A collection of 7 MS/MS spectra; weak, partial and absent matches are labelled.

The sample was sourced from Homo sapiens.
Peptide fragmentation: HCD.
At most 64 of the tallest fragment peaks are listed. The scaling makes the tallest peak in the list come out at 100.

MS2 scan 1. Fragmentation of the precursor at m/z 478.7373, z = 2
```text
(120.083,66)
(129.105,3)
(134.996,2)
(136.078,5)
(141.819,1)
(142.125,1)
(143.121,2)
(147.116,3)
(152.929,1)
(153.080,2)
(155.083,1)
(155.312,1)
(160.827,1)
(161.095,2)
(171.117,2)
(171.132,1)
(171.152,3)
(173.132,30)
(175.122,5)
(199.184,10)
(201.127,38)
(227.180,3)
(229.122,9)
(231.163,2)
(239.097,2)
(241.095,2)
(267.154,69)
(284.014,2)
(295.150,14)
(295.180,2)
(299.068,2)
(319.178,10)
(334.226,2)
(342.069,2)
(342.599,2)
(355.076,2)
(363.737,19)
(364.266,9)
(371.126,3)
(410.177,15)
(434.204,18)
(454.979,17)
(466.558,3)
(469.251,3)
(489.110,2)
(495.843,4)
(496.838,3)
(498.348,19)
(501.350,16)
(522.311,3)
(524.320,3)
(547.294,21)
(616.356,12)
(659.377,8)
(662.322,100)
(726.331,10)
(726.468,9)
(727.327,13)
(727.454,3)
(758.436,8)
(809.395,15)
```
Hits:
1. FFDLDATK, about even
2. FFDGELTK, less likely
Neutral mass: 955.460 Da
Peaks accounted for (best match): 267.154: a2 | 120.083: F immonium | 201.127: internal DL-CO | 410.177: b3 | 295.150: b2 | 229.122: internal DL | 147.116: y1 | 129.105: y1-H2O

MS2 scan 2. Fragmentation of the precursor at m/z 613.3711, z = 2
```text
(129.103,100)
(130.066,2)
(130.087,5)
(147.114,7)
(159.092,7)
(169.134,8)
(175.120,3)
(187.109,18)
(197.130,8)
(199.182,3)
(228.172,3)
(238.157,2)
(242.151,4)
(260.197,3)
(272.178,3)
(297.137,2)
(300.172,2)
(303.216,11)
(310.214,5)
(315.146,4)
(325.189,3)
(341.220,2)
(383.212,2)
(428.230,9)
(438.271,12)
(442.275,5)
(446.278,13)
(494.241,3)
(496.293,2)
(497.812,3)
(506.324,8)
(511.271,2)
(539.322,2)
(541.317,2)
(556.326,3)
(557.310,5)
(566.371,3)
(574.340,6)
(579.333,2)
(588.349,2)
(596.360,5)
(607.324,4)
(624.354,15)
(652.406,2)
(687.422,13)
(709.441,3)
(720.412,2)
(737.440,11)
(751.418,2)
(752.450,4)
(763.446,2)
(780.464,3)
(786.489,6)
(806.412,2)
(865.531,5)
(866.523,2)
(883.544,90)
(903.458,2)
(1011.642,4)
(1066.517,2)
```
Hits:
1. DVKPVIQWLK, almost certain
Modifications: none
Calculated mass: 1224.7230 Da
Share of listed intensity explained: 85%
Species: Homo sapiens
Neutral mass: 1224.728 Da
Peaks accounted for: 129.103: y1-H2O | 883.544: y7 | 187.109: a2 | 624.354: internal PVIQW | 687.422: y5 | 446.278: y3 | 438.271: internal PVIQ | 737.440: internal PVIQWL | 428.230: internal IQW | 506.324: y8++ | 197.130: internal PV | 169.134: internal PV-CO | 147.114: y1 | 159.092: W immonium | 574.340: y4 | 786.489: y6 | 442.275: y7++ | 310.214: internal PVI | 557.310: y4-NH3 | 130.087: y1-NH3 | 242.151: internal IQ | 315.146: internal QW | 1011.642: y8 | 556.326: y4-H2O | 497.812: y8-NH3++ | 780.464: b7 | 228.172: internal VK | 260.197: y2 | 325.189: b3-H2O | 272.178: internal WL-CO | 341.220: internal VIQ | 763.446: b7-NH3 | 866.523: y7-NH3 | 652.406: b6 | 539.322: b5 | 300.172: internal WL | 541.317: internal IQWL

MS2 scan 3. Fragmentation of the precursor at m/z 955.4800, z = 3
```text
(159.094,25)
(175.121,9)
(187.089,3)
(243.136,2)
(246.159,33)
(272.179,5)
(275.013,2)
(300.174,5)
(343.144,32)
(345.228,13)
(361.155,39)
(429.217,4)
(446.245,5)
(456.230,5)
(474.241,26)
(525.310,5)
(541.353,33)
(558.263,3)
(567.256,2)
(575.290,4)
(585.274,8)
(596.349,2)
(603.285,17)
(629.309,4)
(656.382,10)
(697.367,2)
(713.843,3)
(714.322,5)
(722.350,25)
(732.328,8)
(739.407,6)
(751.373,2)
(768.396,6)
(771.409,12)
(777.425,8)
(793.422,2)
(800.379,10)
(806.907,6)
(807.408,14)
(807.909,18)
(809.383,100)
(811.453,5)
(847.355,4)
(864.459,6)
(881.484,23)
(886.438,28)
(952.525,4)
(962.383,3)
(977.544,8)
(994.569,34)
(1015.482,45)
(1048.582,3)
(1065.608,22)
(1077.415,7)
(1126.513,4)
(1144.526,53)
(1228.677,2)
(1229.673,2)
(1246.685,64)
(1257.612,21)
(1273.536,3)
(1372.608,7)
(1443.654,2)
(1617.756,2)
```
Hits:
1. [Carbamyl]-VLTVASYRVSKSSWLEEDDDPVVAR, highly likely
Modifications: carbamylation on the N-terminus
Calculated mass: 2863.4352 Da
Share of listed intensity explained: 63%
Species: Homo sapiens
Neutral mass: 2863.418 Da
Peaks accounted for: 809.383: y14++ | 1144.526: y10 | 1015.482: y9 | 361.155: internal SSW | 541.353: y5 | 246.159: y2 | 343.144: internal SSW-H2O | 886.438: y8 | 474.241: internal SSWL | 722.350: y12++ | 159.094: W immonium | 1257.612: y11 | 345.228: y3 | 771.409: y7 | 656.382: y6 | 800.379: y14-H2O++ | 175.121: y1 | 777.425: b7 | 272.179: internal WL-CO | 300.174: internal WL | 629.309: y11++ | 1126.513: y10-H2O | 429.217: internal WLE | 713.843: y12-NH3++ | 558.263: internal WLEE | 243.136: internal LE | 596.349: b6-H2O | 1617.756: y14

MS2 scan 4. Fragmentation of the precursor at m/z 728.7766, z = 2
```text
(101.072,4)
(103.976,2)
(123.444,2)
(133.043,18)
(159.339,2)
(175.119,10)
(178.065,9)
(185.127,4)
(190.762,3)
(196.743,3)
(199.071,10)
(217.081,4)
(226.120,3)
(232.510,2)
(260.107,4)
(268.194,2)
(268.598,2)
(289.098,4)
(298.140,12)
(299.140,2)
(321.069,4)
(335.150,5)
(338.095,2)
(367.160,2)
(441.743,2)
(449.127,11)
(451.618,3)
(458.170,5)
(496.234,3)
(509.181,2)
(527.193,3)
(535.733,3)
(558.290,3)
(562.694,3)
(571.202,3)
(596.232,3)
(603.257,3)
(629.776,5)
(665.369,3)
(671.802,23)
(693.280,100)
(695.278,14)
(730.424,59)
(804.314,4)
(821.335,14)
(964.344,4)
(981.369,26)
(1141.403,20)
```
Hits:
1. Q[Deamidated]SVC[Carbamidomethyl]C[Carbamidomethyl]QPTC[Carbamidomethyl]C[Carbamidomethyl]R, almost certain
Modifications: deamidation on Q1, carbamidomethylation on C4, carbamidomethylation on C5, carbamidomethylation on C9 and carbamidomethylation on C10
Calculated mass: 1455.5363 Da
Share of listed intensity explained: 62%
Neutral mass: 1455.539 Da
Peaks accounted for: 693.280: y5 | 981.369: y7 | 1141.403: y8 | 133.043: C(cam) immonium | 821.335: y6 | 298.140: b3-H2O | 449.127: internal C[Carbamidomethyl]C[Carbamidomethyl]Q | 175.119: y1 | 199.071: b2-H2O | 335.150: y2 | 458.170: b4-H2O | 217.081: b2 | 964.344: y7-NH3 | 101.072: Q immonium | 804.314: y6-NH3 | 321.069: internal C[Carbamidomethyl]C[Carbamidomethyl] | 260.107: internal VC[Carbamidomethyl] | 289.098: internal C[Carbamidomethyl]Q | 571.202: y8++ | 596.232: y4 | 562.694: y8-NH3++ | 226.120: internal QP

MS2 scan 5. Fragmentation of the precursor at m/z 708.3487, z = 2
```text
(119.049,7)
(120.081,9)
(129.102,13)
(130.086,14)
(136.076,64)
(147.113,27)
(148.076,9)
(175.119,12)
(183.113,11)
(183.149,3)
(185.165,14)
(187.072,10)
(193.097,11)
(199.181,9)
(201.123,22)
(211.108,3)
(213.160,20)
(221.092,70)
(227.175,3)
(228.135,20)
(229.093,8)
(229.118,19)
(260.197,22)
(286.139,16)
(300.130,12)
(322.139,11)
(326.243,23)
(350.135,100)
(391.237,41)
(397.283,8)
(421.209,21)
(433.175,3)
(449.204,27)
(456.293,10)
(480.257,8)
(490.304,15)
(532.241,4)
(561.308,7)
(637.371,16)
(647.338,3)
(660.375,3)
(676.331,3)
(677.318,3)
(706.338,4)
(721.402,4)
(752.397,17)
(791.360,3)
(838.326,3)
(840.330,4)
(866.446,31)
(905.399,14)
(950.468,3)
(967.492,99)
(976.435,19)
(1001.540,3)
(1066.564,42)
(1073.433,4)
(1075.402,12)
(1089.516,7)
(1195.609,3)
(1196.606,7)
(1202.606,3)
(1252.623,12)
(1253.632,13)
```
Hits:
1. YGEVTNDFVMLK, almost certain
Modifications: none
Calculated mass: 1414.6803 Da
Share of listed intensity explained: 74%
Species: Homo sapiens
Neutral mass: 1414.683 Da
Peaks accounted for: 350.135: b3 | 967.492: y8 | 221.092: b2 | 136.076: Y immonium | 1066.564: y9 | 391.237: y3 | 866.446: y7 | 449.204: b4 | 147.113: y1 | 201.123: internal VT | 260.197: y2 | 421.209: a4 | 229.118: internal EV | 752.397: y6 | 286.139: internal GEV | 637.371: y5 | 490.304: y4 | 130.086: y1-NH3 | 1253.632: y11 13C | 129.102: y1-H2O | 1252.623: y11 | 183.113: internal VT-H2O | 193.097: a2 | 322.139: a3 | 187.072: internal GE | 120.081: F immonium | 532.241: b5-H2O | 950.468: y8-NH3 | 211.108: internal EV-H2O | 1195.609: y10

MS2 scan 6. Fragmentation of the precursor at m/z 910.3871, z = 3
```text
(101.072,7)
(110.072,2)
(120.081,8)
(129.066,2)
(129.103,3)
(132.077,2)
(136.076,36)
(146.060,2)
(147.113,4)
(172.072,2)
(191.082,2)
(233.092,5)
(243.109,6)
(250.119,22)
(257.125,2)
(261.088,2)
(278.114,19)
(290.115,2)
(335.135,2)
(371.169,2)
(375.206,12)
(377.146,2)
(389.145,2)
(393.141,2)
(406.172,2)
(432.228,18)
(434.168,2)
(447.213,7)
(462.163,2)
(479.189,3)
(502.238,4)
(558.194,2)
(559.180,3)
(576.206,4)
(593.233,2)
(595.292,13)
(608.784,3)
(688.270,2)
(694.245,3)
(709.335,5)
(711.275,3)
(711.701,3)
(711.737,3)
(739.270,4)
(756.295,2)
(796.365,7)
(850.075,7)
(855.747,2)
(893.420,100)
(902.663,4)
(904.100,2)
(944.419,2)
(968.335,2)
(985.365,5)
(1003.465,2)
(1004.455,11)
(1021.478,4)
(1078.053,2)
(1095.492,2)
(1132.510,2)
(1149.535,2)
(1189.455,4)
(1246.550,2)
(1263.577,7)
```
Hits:
1. NYGSGNYNDFGNYNQQPSNYGPMK, almost certain
Modifications: none
Calculated mass: 2728.1248 Da
Share of listed intensity explained: 85%
Species: Homo sapiens
Neutral mass: 2728.139 Da
Peaks accounted for: 893.420: y8 | 136.076: Y immonium | 250.119: a2 | 278.114: b2 | 432.228: y4 | 595.292: y5 | 375.206: y3 | 1004.455: y9-NH3 | 120.081: F immonium | 447.213: y8++ | 796.365: y7 | 101.072: Q immonium | 1263.577: y11 | 243.109: internal NQ | 709.335: y6 | 985.365: b9 | 1189.455: b11 | 502.238: y9-H2O++ | 1021.478: y9 | 147.113: y1 | 739.270: b7-NH3 | 576.206: b6-NH3 | 479.189: b5 | 129.103: y1-H2O | 335.135: b3 | 756.295: b7 | 1149.535: y10 | 406.172: internal YNQ | 462.163: b5-NH3 | 1003.465: y9-H2O | 257.125: internal QQ | 434.168: internal NDFG | 377.146: internal NDF | 371.169: internal NQQ | 1132.510: y10-NH3 | 1246.550: y11-NH3 | 393.141: internal YND | 172.072: internal GN | 593.233: b6 | 261.088: b2-NH3 | 968.335: b9-NH3

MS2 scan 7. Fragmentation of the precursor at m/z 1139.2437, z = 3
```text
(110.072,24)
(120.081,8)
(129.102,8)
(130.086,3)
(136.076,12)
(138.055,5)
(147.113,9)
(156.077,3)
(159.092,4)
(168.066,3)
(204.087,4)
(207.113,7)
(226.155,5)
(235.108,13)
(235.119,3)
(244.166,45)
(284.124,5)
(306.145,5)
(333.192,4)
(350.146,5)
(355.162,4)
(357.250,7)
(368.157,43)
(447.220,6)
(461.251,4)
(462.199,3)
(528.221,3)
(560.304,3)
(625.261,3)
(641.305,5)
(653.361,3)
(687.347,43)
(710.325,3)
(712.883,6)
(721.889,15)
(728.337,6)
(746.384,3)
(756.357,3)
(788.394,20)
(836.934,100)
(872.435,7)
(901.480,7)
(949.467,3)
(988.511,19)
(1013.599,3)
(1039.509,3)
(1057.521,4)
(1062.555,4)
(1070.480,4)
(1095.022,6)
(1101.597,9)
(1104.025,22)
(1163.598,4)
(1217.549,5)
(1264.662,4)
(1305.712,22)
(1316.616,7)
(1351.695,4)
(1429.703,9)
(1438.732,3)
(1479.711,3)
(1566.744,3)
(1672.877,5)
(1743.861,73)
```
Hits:
1. KAGVETTTPSKQSN[Deamidated]NKYAASSYLSLTPEQWK, about even
2. KAGVETTTPSKQ[Deamidated]SNNKYAASSYLSLTPEQWK, less likely
3. KAGVETTTPSKQSNN[Deamidated]KYAASSYLSLTPEQWK, less likely
Neutral mass: 3414.709 Da
Peaks accounted for (best match): 836.934: b16++ | 1743.861: y15 | 687.347: y5 | 788.394: y6 | 988.511: y8 | 235.108: internal YA | 136.076: Y immonium | 147.113: y1 | 1101.597: y9 | 120.081: b3-H2O++ | 129.102: y1-H2O | 901.480: y7 | 872.435: y15++ | 207.113: internal YA-CO | 306.145: internal YAA | 1264.662: y10 | 333.192: y2 | 355.162: internal PEQ | 159.092: W immonium | 461.251: y3 | 1351.695: y11 | 130.086: y1-NH3 | 1438.732: y12 | 746.384: y13-H2O++